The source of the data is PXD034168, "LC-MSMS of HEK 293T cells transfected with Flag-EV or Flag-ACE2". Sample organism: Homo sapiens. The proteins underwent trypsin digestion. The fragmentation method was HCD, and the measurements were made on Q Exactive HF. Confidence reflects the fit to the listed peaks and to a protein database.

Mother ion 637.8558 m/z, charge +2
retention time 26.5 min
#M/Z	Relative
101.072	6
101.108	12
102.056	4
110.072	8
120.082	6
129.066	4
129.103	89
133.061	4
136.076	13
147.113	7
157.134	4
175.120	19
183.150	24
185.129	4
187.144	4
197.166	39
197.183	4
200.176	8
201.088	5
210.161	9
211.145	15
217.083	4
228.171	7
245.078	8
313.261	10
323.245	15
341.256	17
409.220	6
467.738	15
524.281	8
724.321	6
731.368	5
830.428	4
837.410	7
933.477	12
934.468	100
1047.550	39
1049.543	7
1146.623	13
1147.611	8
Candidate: KVLPLE(+57.02)EAYR (unlikely) / KVLPLEE(+57.02)AYR (unlikely)
Measured neutral mass: 1273.697 Da
Matched peaks, assuming the first: 101.108 [a1], 102.056 [immonium E], 136.076 [immonium Y], 175.120 [y1], 200.176 [a2], 201.088 [internal EA], 210.161 [b2-H2O], 211.145 [b2-NH3], 228.171 [b2], 313.261 [a3], 323.245 [b3-H2O], 341.256 [b3], 409.220 [y3], 467.738 [y7 2+], 524.281 [y8 2+], 724.321 [y5], 837.410 [y6], 934.468 [y7], 1047.550 [y8], 1146.623 [y9]